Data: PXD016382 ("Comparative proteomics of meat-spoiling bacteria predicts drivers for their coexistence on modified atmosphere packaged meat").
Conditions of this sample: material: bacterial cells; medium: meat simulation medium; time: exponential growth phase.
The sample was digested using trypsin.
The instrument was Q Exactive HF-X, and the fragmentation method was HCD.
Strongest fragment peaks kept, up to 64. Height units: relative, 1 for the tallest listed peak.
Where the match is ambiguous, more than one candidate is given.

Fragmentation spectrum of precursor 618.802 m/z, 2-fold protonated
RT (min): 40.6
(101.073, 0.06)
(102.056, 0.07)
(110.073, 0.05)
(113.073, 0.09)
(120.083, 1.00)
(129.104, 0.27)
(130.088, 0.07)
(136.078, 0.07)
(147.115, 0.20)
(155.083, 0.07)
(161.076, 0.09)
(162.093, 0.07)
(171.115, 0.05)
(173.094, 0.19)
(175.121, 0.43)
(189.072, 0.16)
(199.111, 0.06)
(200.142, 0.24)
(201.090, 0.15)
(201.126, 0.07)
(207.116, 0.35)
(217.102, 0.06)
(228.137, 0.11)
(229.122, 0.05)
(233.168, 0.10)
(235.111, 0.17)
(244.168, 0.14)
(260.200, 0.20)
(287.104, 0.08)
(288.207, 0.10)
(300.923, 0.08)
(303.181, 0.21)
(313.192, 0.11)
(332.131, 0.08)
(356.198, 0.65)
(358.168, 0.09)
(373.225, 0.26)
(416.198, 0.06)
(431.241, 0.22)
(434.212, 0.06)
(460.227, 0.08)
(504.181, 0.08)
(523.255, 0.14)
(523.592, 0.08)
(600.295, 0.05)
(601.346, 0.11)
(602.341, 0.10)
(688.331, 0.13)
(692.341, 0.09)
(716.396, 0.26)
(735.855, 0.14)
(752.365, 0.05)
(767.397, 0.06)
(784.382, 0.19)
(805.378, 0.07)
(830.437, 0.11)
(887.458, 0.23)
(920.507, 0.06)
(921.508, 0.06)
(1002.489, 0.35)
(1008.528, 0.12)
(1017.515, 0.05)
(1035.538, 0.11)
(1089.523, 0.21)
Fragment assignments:
ion	m/z
immonium Q	101.073
immonium F	120.083
y1	175.121
a2	207.116
b2-H2O	217.102
b2	235.111
int(DGN)	287.104
y3	303.181
b3-H2O	332.131
y4	431.241
b5-NH3	504.181
y5-NH3	600.295
y6	716.396
y7	830.437
y8	887.458
y9	1002.489
y10	1089.523
Matches:
1. FSDGNVWQGAR (0.99)
Bonds covered: 8 of 10; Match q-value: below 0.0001; Observed mass: 1235.589 Da; Residues whose order the peaks leave open: V6-W7, G9-A10